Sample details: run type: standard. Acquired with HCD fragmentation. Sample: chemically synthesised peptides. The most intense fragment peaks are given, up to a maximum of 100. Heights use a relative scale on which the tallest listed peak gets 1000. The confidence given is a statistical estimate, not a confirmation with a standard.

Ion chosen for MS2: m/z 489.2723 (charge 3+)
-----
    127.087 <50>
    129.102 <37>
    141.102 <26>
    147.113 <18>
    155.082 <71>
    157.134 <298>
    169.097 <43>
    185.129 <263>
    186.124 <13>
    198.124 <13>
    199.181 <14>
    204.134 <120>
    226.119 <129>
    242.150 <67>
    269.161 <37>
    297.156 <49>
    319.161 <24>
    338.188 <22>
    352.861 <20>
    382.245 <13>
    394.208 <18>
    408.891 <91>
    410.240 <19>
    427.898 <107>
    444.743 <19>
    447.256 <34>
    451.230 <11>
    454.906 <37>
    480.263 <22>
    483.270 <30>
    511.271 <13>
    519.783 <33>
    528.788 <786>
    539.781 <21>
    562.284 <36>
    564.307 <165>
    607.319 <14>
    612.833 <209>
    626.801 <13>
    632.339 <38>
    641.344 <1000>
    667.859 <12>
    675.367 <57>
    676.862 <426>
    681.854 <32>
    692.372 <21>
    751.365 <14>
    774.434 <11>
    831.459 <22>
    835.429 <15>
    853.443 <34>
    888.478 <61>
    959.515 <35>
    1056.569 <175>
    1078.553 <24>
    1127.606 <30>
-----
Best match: LAGPAPAGGVLDKDGK (high)
Mods: none; Formula: C64H108N18O21; Share of listed intensity explained: 94%; Bonds covered: 15 of 15; Stretches of unproven order: none
Fragment ions:
127.087: int. GP-28
129.102: y1-18
141.102: int. PA-28
147.113: y1
155.082: int. GP
157.134: a2
169.097: int. PA
185.129: b2
186.124: y2-18
204.134: y2
226.119: int. AGP
242.150: b3
297.156: int. AGPA
319.161: y3
338.188: y6^2+
382.245: a5
394.208: int. PAPAG
408.891: y13^3+
410.240: b5
427.898: y14^3+
444.743: y9^2+
447.256: y4
451.230: int. PAPAGG
480.263: y10^2+
483.270: parent-18^3+
519.783: y11-18^2+
528.788: y11^2+
562.284: y5
564.307: y12^2+
612.833: y13^2+
632.339: y14-18^2+
641.344: y14^2+
667.859: y15-18^2+
675.367: y6
676.862: y15^2+
692.372: b9
774.434: y7
831.459: y8
888.478: y9
959.515: y10
1056.569: y11
1127.606: y12